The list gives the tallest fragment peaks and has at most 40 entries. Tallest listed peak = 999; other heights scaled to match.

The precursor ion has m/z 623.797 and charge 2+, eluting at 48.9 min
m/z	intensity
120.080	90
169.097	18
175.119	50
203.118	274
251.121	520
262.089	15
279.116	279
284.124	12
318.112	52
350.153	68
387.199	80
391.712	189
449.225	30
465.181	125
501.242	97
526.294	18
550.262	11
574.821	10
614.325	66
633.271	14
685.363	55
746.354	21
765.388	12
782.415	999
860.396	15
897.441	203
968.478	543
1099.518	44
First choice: FMADPALNPDR
ID confidence: high, 99%
Other candidates: n/a
Modified residues: none | Calculated mass: 1245.5812 Da | Share of listed intensity explained: 92% | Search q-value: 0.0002 | Measured neutral mass: 1245.579 Da | Order taken from the database: P9-D10
Fragment ions: 175.12: y1; 387.20: y3; 501.24: y4; 614.33: y5; 685.36: y6; 782.42: y7; 391.71: y7^2; 897.44: y8; 449.23: y8^2; 968.48: y9; 1099.52: y10; 550.26: y10^2; 279.12: b2; 350.15: b3; 465.18: b4; 633.27: b6; 746.35: b7; 860.40: b8; 765.39: y7-NH3; 251.12: a2; 169.10: int. PA; 284.12: int. ADP; 318.11: int. MAD; 120.08: immonium F

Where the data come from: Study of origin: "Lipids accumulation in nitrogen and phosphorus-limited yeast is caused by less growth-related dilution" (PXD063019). Organisms in this study: Yarrowia lipolytica and Rhodotorula toruloides. Protease for the digest: trypsin. Which fragmentation method? HCD.